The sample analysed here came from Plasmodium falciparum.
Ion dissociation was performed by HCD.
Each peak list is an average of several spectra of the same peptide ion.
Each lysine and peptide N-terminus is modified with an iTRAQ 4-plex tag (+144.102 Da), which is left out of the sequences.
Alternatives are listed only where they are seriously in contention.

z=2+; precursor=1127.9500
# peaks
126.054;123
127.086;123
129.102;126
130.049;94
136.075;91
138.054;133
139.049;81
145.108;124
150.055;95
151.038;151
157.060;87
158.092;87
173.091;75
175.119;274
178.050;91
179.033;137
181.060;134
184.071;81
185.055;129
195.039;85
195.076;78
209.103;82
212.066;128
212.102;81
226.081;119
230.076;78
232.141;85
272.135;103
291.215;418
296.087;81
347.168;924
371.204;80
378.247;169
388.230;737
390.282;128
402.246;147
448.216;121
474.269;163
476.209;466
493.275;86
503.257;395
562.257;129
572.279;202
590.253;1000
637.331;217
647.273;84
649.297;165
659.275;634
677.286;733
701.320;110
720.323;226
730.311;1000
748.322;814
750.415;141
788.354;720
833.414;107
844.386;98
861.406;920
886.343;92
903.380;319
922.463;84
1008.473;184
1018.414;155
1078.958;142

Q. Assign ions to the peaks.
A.
m/z 145.108: intact tag
m/z 158.092: y1-NH3
m/z 175.119: y1
m/z 232.141: b1
m/z 272.135: y2-NH3
m/z 347.168: b2
m/z 371.204: y3-NH3
m/z 388.230: y3
m/z 448.216: a3
m/z 476.209: b3
m/z 503.257: y4
m/z 562.257: a4
m/z 572.279: y5-H3PO4
m/z 590.253: b4
m/z 649.297: a5
m/z 659.275: b5-H2O
m/z 677.286: b5
m/z 701.320: y6-H3PO4
m/z 720.323: a6
m/z 730.311: b6-H2O
m/z 748.322: b6
m/z 788.354: y7-H3PO4
m/z 833.414: a7
m/z 844.386: b7-NH3
m/z 861.406: b7
m/z 903.380: y8-H3PO4
m/z 1008.473: b8
m/z 1018.414: y9-H3PO4
m/z 1078.958: precursor-H3PO4²⁺

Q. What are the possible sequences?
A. SDENSAIFMDDSES[Phospho]DVNR - very high

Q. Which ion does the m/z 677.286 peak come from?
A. The peak at m/z 677.286 belongs to b5, i.e. the first 5 residues (SDENS), charge 1+.

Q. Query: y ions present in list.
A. y1, y3 and y4.

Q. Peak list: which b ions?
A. b1, b2, b3, b4, b5, b6, b7 and b8.